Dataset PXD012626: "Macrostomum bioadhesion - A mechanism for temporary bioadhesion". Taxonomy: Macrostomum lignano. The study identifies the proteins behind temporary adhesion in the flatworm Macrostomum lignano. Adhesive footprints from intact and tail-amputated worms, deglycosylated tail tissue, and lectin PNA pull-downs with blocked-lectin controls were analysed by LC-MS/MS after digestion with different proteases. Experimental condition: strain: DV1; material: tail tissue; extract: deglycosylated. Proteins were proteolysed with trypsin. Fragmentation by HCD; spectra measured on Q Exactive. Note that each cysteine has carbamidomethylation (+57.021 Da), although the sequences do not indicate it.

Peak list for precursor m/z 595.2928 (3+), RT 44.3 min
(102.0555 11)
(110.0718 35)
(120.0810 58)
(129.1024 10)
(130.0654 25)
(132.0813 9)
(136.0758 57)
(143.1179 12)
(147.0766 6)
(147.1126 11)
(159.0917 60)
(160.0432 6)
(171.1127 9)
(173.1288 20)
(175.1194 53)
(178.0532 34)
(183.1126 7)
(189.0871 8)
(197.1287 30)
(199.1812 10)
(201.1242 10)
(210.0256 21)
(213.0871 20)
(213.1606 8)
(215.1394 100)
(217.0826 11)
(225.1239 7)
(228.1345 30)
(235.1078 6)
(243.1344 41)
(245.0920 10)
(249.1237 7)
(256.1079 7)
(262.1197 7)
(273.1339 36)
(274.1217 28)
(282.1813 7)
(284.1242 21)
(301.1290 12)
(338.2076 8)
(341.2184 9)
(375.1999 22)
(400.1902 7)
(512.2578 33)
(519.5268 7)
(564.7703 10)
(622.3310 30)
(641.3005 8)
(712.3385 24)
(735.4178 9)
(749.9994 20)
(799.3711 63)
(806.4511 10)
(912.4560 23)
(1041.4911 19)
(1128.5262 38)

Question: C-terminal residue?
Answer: That is arginine (R).

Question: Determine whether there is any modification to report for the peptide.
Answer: No, there is none to report.

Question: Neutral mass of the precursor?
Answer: 1782.857 Da, where the mass equals 3 times (m/z − 1.00728).

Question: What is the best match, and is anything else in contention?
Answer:
#1 ELINWSELSAEHAER (99%)

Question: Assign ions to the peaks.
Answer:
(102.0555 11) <a1>
(110.0718 35) <immonium H>
(120.0810 58) <?>
(129.1024 10) <?>
(130.0654 25) <?>
(132.0813 9) <?>
(136.0758 57) <?>
(143.1179 12) <?>
(147.0766 6) <?>
(147.1126 11) <?>
(159.0917 60) <immonium W>
(160.0432 6) <?>
(171.1127 9) <?>
(173.1288 20) <LS-CO internal>
(175.1194 53) <y1>
(178.0532 34) <?>
(183.1126 7) <LS-H2O internal>
(189.0871 8) <SE-CO internal>
(197.1287 30) <?>
(199.1812 10) <?>
(201.1242 10) <LS internal>
(210.0256 21) <?>
(213.0871 20) <?>
(213.1606 8) <?>
(215.1394 100) <a2>
(217.0826 11) <SE internal>
(225.1239 7) <b2-H2O>
(228.1345 30) <IN internal>
(235.1078 6) <?>
(243.1344 41) <b2>
(245.0920 10) <?>
(249.1237 7) <?>
(256.1079 7) <WS-H2O internal>
(262.1197 7) <?>
(273.1339 36) <NW-CO internal>
(274.1217 28) <WS internal>
(282.1813 7) <?>
(284.1242 21) <?>
(301.1290 12) <NW internal>
(338.2076 8) <b3-H2O>
(341.2184 9) <LIN internal>
(375.1999 22) <y3>
(400.1902 7) <y7^2>
(512.2578 33) <y4>
(519.5268 7) <?>
(564.7703 10) <y10^2>
(622.3310 30) <?>
(641.3005 8) <y5>
(712.3385 24) <y6>
(735.4178 9) <?>
(749.9994 20) <?>
(799.3711 63) <y7>
(806.4511 10) <?>
(912.4560 23) <y8>
(1041.4911 19) <y9>
(1128.5262 38) <y10>

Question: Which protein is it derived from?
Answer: PCI domain-containing protein (BOX15_Mlig025913g1, A0A267H7K1), residues 305 to 319 (other genes whose proteins hold it: 2).

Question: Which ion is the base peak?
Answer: m/z 215.1394 represents a2, namely the first 2 residues (EL), charge 1+, minus CO.

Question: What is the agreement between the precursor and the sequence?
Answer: Against the calculated m/z of 595.2918, the error is +1.6 ppm.

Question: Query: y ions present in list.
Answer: y1, y3, y4, y5, y6, y7, y8, y9 and y10.